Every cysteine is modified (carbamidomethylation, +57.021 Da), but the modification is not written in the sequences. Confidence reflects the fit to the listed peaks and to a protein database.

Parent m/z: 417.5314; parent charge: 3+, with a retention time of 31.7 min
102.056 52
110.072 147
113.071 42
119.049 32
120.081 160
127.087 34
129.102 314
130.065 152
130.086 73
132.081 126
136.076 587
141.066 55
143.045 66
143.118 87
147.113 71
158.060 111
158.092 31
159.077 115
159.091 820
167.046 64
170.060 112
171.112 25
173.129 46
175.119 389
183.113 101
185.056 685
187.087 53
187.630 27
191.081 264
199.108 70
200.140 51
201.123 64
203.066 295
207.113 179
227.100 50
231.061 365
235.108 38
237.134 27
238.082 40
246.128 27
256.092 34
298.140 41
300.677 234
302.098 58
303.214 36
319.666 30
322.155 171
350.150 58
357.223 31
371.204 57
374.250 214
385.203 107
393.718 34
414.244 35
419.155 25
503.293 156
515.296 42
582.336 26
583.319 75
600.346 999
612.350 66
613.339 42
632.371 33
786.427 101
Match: DDAYWPEAKR (prob. 0.99)
Error: -0.3 ppm
Intensity explained: 59%
Backbone bonds with an ion: 8 of 9
Source protein: Scaffold attachment factor B1 (SAFB, Q15424)
Residues: 720-729
Taxon: Homo sapiens
Residues whose order the peaks leave open: none
Fragment assignments:
- 600.346: y5+
- 159.091: W immonium
- 136.076: Y immonium
- 175.119: y1+
- 231.061: b2+
- 203.066: a2+
- 300.677: y5++
- 374.250: y3+
- 207.113: AY-CO internal
- 322.155: YW-CO internal
- 503.293: y4+
- 385.203: y6-NH3++
- 786.427: y6+
- 583.319: y5-NH3+
- 302.098: b3+
- 350.150: YW internal
- 102.056: E immonium
- 200.140: AK internal
- 298.140: PEA internal
- 235.108: AY internal
- 303.214: y2+
- 393.718: y6++
- 158.092: y1-NH3+
- 357.223: y3-NH3+
- 187.630: y3++
- 582.336: y5-H2O+

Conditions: The biological source of the sample is Homo sapiens. Conditions of this sample: material: peripheral blood mononuclear cells; treatment: inflammatory stimulation; extract: nuclear proteins; method: Q Exactive LC-MS/MS. Proteins were digested with trypsin. The method of fragmentation was HCD.